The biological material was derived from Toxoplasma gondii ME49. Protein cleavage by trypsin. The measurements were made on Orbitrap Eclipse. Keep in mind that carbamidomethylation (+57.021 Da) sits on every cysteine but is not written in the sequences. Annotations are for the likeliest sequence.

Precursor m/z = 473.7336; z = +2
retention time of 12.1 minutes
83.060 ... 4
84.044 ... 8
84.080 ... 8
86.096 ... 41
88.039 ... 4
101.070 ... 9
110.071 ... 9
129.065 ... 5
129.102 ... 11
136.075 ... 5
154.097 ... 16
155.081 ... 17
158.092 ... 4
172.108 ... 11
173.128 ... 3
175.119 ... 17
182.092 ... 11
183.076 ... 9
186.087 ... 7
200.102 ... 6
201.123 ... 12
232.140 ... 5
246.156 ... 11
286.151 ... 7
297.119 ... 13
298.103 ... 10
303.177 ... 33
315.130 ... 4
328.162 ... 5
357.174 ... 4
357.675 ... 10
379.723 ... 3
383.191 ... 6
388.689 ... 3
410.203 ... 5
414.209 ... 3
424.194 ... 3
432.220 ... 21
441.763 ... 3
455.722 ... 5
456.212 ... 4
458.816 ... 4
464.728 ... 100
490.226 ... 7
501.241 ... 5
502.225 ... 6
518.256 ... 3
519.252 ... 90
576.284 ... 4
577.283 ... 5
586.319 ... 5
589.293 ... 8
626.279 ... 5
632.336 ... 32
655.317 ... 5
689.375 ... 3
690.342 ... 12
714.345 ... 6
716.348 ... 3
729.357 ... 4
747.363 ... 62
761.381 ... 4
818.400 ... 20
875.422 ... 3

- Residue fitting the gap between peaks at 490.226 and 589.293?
  A gap of 99.067 fits valine (V), residue mass 99.068.

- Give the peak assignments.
  175.119	y1+
246.156	y2+
490.226	y4+
589.293	y5+
690.342	y6+
761.381	y7+
818.400	y8+
875.422	y9+
129.065	b2+
186.087	b3+
101.070	a2+
158.092	a3+
464.728	precursor-H2O++
84.044	imm. E-H2O
88.039	imm. D

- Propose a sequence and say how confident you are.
  AGGATVEDAR
P(correct): 0.99
Apparently also in the isolation window: QADLSEQR, charge 2, m/z 473.73; its peaks: b2+ 200.102, y2+ 303.177, b3+ 315.130, y3+ 432.220, y4+ 519.252, y5+ 632.336, y6+ 747.363